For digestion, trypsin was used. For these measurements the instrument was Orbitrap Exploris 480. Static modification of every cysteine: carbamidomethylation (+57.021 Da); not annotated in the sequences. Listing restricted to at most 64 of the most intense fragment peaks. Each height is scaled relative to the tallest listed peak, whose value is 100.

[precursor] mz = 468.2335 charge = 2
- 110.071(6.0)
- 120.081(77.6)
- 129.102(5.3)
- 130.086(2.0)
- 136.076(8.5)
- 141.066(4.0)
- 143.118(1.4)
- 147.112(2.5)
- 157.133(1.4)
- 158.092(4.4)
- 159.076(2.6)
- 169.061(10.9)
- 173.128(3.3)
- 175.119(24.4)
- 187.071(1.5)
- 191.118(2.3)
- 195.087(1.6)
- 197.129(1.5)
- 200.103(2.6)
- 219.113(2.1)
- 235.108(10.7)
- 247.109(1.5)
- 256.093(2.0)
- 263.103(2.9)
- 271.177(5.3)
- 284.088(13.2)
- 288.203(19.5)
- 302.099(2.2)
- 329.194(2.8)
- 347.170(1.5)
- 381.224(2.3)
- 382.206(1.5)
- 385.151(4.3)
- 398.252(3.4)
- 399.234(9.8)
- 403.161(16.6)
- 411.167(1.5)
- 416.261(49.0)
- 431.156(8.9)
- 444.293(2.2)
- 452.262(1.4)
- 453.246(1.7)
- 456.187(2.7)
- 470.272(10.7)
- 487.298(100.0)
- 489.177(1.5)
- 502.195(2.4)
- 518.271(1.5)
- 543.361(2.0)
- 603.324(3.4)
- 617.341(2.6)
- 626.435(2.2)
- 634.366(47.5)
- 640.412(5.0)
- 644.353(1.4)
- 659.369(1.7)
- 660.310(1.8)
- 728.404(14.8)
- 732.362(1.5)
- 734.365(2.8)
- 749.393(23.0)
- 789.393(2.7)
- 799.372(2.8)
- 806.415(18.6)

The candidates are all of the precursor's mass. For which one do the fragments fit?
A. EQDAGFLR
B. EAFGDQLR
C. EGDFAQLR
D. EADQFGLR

Option C. b and y ions matched to peaks: 3 for A, 4 for B, 9 for C and 3 for D.

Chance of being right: 0.99
Peak assignments:
* 487.298 = y4
* 120.081 = F immonium
* 416.261 = y3
* 634.366 = y5
* 175.119 = y1
* 749.393 = y6
* 288.203 = y2
* 806.415 = y7
* 284.088 = b3-H2O
* 169.061 = b2-H2O
* 470.272 = y4-NH3
* 235.108 = internal-DF-CO
* 399.234 = y3-NH3
* 431.156 = b4-H2O
* 271.177 = y2-NH3
* 158.092 = y1-NH3
* 398.252 = y3-H2O
* 263.103 = internal-DF
* 789.393 = y7-NH3
* 159.076 = a2
* 617.341 = y5-NH3
* 200.103 = internal-AQ
* 502.195 = b5-H2O
* 191.118 = internal-FA-CO
* 302.099 = b3
* 219.113 = internal-FA
* 187.071 = b2
* 347.170 = internal-FAQ
* 732.362 = y6-NH3